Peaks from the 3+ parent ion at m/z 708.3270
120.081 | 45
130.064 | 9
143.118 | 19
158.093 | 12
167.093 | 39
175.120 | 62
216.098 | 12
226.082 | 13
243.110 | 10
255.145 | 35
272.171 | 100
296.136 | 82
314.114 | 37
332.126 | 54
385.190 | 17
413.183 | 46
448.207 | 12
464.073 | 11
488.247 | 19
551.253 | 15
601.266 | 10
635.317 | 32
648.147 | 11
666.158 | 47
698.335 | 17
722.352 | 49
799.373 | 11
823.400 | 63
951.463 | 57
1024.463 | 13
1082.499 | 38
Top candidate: [Carbamidomethyl]-HTPGTFTNQMQTSFSEPR 55%; else H[Carbamidomethyl]TPGTFTNQMQTSFSEPR 15%; else another sequence or form 30%
Neutral mass: 2121.959 Da
Fragment ions under the best match:
immonium F 120.08
y1-17 158.09
a1 167.09
y1 175.12
internal-TN 216.10
internal-NQ 243.11
y2-17 255.15
y2 272.17
b2 296.14
b8-18^2 448.21
y4 488.25
b5 551.25
y5 635.32
b6 698.34
y6 722.35
b7 799.37
y7 823.40
y8 951.46
b9-17 1024.46
y9 1082.50

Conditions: The specimen is from Arabidopsis thaliana. Experimental condition: material: seedlings; genotype: expressing LTi6b-GFP; treatment: control bait LTi6b-GFP; time: 10 days old; extract: GFP-Trap immunoprecipitation, on-bead trypsin digest. The protein sample was treated with trypsin for digestion. The fragmentation method was HCD, and the measurements were made on Q Exactive.